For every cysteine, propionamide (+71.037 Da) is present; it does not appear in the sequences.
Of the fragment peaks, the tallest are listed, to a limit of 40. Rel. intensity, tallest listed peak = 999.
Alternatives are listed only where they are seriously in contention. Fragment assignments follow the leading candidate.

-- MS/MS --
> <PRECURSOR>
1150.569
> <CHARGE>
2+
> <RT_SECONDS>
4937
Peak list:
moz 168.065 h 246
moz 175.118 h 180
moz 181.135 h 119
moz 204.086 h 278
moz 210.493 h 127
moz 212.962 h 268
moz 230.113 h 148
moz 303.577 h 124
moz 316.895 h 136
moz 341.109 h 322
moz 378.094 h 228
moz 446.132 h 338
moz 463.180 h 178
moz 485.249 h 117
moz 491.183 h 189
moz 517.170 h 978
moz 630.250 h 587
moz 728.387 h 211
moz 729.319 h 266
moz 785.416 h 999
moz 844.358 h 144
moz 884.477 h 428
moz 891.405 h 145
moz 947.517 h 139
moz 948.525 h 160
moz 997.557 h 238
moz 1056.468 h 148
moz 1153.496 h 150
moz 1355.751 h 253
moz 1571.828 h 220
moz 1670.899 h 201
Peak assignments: 175.118 is y1; 446.132 is b4; 517.170 is b5; 630.250 is b6; 728.387 is y6; 729.319 is b7; 785.416 is y7; 844.358 is b8; 884.477 is y8; 997.557 is y9; 1355.751 is y13; 1571.828 is y15; 1670.899 is y16
Best candidate: [Formyl]-GGCEAIVDTGTSLIVGPVEEVR
Conf.: probable
Intensity explained: 61% | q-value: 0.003

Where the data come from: Sampled organism(s): Bos taurus. The proteins were cleaved with trypsin. Data were collected on Q Exactive HF.